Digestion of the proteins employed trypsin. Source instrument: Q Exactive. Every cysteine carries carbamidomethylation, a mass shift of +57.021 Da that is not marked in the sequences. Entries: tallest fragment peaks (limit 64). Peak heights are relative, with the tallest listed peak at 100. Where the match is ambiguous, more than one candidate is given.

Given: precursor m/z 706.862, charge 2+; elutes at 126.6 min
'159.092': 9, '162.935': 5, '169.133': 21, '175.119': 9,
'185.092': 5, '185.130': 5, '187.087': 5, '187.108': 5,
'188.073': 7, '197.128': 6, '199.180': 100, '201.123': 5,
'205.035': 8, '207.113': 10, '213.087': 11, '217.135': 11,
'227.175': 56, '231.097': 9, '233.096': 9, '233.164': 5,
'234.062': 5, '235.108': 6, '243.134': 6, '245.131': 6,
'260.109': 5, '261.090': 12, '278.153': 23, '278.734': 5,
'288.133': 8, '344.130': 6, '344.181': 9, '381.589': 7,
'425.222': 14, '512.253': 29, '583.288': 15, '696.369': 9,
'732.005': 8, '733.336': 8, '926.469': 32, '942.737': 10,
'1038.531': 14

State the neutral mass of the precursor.
That works out to 1411.709 Da: (m/z − 1.00728) × 2.

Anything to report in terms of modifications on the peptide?
No modifications to list.

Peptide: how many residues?
Length: 12 residues.

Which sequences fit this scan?
LLMETELASFMK (prob. 99%)

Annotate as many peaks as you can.
internal LA (185.130), a2 (199.180), internal SF-CO (207.113), internal ET-H2O (213.087), internal LM-CO (217.135), b2 (227.175), internal ET (231.097), internal ME-CO (233.096), internal SF (235.108), internal EL (243.134), internal LM (245.131), internal ME (261.090), y2 (278.153), internal TEL (344.181), y3 (425.222), y4 (512.253), y5 (583.288), y6 (696.369), y8 (926.469)

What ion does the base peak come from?
The peak at m/z 199.180 is a2: the first 2 residues (LL), charge 1+, minus CO.

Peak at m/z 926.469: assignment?
That's y8 at m/z 926.469, in other words the last 8 residues (TELASFMK), charge 1+.

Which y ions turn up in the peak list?
y2, y3, y4, y5, y6 and y8.

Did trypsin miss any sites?
None were missed.